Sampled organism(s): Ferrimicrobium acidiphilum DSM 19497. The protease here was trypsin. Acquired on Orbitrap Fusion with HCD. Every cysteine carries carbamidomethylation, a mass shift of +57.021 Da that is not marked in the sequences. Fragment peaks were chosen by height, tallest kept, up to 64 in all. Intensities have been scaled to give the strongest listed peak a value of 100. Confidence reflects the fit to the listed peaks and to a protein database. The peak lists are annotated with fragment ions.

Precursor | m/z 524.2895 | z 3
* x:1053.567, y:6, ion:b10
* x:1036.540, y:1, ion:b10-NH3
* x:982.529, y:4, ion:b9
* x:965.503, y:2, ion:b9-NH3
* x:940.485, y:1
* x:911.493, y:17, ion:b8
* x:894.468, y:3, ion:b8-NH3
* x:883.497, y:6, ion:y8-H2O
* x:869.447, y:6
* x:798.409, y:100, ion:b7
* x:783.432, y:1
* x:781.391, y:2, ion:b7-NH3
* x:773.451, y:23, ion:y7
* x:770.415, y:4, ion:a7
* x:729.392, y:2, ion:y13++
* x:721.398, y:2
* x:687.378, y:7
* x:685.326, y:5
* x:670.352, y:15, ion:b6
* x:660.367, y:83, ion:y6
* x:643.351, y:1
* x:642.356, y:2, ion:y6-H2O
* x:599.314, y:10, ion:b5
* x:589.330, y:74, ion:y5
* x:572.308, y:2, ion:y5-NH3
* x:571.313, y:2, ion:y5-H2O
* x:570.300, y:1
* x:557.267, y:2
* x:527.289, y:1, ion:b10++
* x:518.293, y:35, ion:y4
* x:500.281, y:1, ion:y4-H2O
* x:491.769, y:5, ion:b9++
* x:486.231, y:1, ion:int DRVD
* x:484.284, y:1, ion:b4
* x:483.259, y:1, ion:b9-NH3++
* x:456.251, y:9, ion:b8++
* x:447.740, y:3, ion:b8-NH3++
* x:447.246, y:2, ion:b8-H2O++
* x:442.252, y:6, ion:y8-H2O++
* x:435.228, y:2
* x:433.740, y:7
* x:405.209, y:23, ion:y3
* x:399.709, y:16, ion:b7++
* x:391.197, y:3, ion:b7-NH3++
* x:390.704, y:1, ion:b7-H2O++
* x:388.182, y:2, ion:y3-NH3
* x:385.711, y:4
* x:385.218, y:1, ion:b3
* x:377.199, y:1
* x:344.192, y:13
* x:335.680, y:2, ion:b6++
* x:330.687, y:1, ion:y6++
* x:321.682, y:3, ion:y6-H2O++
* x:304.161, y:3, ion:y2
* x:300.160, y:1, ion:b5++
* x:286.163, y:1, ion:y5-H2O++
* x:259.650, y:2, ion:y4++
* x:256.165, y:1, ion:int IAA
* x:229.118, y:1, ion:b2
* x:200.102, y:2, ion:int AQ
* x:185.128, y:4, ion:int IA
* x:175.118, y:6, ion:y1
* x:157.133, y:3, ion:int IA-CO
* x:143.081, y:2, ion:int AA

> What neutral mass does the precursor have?
Neutral mass = 3 × (m/z − 1.00728) = 1569.847 Da.

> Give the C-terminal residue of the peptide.
R (arginine).

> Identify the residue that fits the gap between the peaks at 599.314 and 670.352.
A difference of 71.038 is observed; it matches alanine (A), residue mass 71.037.

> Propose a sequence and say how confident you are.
{"LDRVDAQIAALTER": 0.99}